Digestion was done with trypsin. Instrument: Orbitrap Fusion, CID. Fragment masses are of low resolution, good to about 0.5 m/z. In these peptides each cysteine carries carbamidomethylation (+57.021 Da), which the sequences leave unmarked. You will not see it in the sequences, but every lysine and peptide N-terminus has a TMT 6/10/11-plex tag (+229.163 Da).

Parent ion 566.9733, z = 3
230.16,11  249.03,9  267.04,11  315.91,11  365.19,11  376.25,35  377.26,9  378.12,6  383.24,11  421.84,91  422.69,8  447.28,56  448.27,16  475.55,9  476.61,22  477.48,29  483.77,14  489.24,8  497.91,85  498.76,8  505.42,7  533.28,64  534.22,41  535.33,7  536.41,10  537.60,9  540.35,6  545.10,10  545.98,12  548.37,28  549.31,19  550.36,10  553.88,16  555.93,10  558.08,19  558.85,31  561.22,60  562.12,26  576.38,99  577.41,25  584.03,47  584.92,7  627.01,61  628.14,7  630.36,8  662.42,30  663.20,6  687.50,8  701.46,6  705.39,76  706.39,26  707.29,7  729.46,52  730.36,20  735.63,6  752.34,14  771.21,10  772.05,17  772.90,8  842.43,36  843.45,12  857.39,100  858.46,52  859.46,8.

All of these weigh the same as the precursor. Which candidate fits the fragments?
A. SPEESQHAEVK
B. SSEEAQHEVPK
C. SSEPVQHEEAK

Pick C, SSEPVQHEEAK.

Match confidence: 0.99
Fragment annotation: {"376.25": "y1", "447.28": "y2", "576.38": "y3", "705.39": "y4", "842.43": "y5", "421.84": "y5^2+", "584.03": "y8^2+", "533.28": "b3", "630.36": "b4", "729.46": "b5", "365.19": "b5^2+", "857.39": "b6", "497.91": "b7^2+", "627.01": "b9^2+", "662.42": "b10^2+", "505.42": "a3", "561.22": "precursor-H2O^3+", "377.26": "y1 isotope", "448.27": "y2 isotope", "577.41": "y3 isotope", "706.39": "y4 isotope", "730.36": "b5 isotope", "843.45": "y5 isotope", "858.46": "b6 isotope"}